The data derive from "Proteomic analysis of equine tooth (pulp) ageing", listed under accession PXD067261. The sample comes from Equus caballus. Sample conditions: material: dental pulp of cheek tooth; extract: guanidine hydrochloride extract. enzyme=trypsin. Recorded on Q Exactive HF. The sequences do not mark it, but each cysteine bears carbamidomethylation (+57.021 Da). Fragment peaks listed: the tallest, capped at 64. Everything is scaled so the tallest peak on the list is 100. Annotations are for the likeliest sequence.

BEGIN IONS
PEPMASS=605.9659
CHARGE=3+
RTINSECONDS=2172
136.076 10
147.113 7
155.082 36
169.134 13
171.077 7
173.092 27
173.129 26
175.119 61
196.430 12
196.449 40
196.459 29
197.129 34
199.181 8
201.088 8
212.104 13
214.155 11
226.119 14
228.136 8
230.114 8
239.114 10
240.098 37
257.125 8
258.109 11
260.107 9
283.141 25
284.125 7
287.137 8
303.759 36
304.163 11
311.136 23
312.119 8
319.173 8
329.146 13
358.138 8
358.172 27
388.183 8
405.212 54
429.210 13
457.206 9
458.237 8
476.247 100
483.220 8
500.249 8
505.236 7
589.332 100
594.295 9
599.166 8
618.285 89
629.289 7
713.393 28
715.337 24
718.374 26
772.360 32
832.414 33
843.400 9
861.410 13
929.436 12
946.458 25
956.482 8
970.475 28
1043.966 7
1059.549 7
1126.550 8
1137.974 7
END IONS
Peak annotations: 175.119 (y1), 304.163 (y2), 405.212 (y3), 476.247 (y4), 589.332 (y5), 718.374 (y6), 832.414 (y7), 946.458 (y8), 1059.549 (y9), 173.092 (b2), 429.210 (b4), 500.249 (b5), 629.289 (b6), 287.137 (y2-NH3), 388.183 (y3-NH3), 458.237 (y4-H2O), 230.114 (y4-NH3++), 929.436 (y8-NH3), 155.082 (b2-H2O), 283.141 (b3-H2O), 284.125 (b3-NH3), 483.220 (b5-NH3), 201.088 (internal AE), 228.136 (internal LN), 240.098 (internal EQ-H2O), 257.125 (internal QQ), 258.109 (internal EQ), 311.136 (internal QAE-H2O), 329.146 (internal QAE), 358.138 (internal NNE), 358.172 (internal TQQ), 457.206 (internal QQAE)
Peptide candidates:
1. ATQQAEQLNNELATER (prob. 99%)
Mods: none; Chemical formula: C73H122N24O30; Error: +0.0 ppm; Bonds covered: 13 of 15; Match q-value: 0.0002; Precursor neutral mass: 1814.876 Da; Residues whose order the peaks leave open: A1-T2